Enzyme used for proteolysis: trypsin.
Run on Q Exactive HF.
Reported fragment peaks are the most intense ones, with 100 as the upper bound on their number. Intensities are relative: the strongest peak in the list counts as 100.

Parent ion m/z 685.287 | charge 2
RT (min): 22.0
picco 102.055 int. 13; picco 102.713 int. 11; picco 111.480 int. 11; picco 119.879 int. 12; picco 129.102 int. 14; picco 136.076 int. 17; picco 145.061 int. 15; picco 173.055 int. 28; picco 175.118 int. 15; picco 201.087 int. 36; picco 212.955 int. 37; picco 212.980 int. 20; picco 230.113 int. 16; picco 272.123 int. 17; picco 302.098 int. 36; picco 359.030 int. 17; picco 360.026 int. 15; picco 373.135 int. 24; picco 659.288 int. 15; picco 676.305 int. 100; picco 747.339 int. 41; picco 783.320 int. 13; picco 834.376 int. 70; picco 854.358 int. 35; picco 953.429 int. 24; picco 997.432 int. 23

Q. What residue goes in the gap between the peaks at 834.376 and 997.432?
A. The gap is 163.056, which matches tyrosine (Y), residue mass 163.063.

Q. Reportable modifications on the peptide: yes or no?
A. Yes, the peptide bears propionamide on C10.

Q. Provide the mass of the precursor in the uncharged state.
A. 1368.559 Da [(m/z − 1.00728) × 2].

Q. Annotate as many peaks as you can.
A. imm. E at 102.055, y1-H2O at 129.102, imm. Y at 136.076, a2 at 145.061, b2 at 173.055, internal-EA at 201.087, b3 at 302.098, b4 at 373.135, y6-NH3 at 659.288, y6 at 676.305, y7 at 747.339, y8 at 834.376, y9 at 997.432

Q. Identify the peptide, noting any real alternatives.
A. GDEAYSAPSC[Propionamide]GNK
Certainty: 99%

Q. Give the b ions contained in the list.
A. b2, b3 and b4.